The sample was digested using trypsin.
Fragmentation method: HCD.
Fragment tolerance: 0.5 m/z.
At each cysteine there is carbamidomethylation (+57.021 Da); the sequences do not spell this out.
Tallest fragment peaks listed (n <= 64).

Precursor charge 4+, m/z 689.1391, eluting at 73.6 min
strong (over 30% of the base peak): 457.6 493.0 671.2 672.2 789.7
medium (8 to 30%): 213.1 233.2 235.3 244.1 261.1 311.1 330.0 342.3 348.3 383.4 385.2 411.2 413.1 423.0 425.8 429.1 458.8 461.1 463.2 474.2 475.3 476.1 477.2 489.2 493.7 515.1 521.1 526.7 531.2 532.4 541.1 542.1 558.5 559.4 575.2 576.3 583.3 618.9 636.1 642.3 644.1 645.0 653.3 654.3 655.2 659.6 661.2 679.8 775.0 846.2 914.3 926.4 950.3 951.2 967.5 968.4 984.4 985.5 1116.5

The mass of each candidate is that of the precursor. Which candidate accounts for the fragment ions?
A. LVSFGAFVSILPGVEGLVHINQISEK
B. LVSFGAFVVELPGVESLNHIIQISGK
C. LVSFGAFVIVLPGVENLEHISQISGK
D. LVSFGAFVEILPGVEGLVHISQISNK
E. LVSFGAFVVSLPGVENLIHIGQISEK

D fits best. Matched fragment ions of the b and y series: 10 for A, 6 for B, 6 for C, 14 for D and 10 for E.

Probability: 99%
Peak annotations: y2 (261.1), y3 (348.3), y4 (461.1), y8 (926.4), y15²⁺ (789.7), y16²⁺ (846.2), b2 (213.1), b6 (575.2), b9 (950.3), b4-H2O (429.1)